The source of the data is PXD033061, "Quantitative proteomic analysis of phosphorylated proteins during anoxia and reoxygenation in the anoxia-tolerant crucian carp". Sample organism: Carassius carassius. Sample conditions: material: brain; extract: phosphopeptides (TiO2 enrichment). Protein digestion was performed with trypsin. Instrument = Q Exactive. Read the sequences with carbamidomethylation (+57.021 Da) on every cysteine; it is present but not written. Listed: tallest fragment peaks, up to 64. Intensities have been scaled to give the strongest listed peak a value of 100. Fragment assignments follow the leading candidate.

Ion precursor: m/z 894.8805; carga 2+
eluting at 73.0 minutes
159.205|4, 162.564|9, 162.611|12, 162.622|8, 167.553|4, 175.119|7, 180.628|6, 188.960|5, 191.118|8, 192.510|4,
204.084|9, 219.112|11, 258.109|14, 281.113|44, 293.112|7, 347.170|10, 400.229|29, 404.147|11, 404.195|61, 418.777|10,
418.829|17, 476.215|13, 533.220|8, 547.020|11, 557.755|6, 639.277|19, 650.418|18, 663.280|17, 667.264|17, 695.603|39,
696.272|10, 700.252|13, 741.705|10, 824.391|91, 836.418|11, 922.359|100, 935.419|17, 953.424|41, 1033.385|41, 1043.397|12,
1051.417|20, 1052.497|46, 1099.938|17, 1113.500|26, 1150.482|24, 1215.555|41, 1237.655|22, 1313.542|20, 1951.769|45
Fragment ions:
922.36  y7
824.39  y7-H3PO4
1052.50  y9-H3PO4
953.42  y8-H3PO4
1215.56  y10-H3PO4
1033.39  y8-H2O
400.23  y3
1150.48  y9
1313.54  y10
1051.42  y8
639.28  b5
258.11  internal QE
476.22  b4
219.11  b2
696.27  y5
347.17  b3
191.12  a2
293.11  internal EY
175.12  y1
Possible identities:
1. AFQEYVEPEES[Phospho]PQR [99%]
Precursor mass error: +3.4 ppm
Intensity explained: 53%
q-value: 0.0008
Source protein: Dynein light intermediate chain (LOC113051581, A0A6P6KG37)
Residues: 171-184
Precursor neutral mass: 1787.746 Da